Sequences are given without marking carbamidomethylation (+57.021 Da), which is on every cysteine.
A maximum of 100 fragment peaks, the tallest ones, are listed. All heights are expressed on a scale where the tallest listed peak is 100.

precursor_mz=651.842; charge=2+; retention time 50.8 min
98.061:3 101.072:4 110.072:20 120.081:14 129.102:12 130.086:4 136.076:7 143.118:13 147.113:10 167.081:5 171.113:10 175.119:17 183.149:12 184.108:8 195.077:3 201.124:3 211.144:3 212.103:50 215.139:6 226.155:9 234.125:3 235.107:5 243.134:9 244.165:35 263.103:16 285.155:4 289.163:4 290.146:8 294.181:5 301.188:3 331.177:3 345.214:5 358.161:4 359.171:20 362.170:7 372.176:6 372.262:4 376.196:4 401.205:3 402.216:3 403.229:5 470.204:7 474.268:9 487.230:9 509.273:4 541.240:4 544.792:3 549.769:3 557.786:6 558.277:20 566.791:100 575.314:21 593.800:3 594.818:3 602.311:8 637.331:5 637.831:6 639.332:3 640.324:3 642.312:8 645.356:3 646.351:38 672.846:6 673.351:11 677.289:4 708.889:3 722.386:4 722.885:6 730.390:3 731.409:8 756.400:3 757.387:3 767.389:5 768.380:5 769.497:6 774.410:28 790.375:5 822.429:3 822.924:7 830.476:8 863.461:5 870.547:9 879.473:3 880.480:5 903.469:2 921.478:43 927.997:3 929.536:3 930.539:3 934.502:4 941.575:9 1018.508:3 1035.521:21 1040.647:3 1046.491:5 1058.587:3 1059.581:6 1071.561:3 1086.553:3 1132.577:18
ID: VAPNFQATAIDR
ID confidence: very high
Also possible: n/a
Elemental formula: C57H91N17O18
Matched intensity: 53%
Neutral mass: 1301.669 Da
Peak identities: 101.072 (imm Q); 120.081 (imm F); 143.118 (a2); 171.113 (b2); 175.119 (y1); 184.108 (PN-28 internal); 212.103 (PN internal); 290.146 (y2); 359.171 (PNF internal); 401.205 (TAID internal); 403.229 (y3); 474.268 (y4); 487.230 (PNFQ internal); 557.786 (y10-18^2); 558.277 (y10-17^2); 566.791 (y10^2); 575.314 (y5); 593.800 (y11-17^2); 602.311 (y11^2); 646.351 (y6); 756.400 (y7-18); 757.387 (y7-17); 774.410 (y7); 903.469 (y8-18); 921.478 (y8); 1035.521 (y9); 1132.577 (y10)

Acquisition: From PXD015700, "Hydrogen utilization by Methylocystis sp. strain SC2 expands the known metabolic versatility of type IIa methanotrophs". organism=Methylocystis hydrogenophila. Cell pellets lysed by sonication in 2% sodium deoxycholate with TCEP at 95 °C, alkylated with iodoacetamide, digested with LysC and trypsin, SDC removed with TFA, C18 desalted; label-free LC-MS/MS on Q Exactive. The sample: strain: SC2; material: cells. Digestion protease: trypsin. Mass spectrometer: Q Exactive.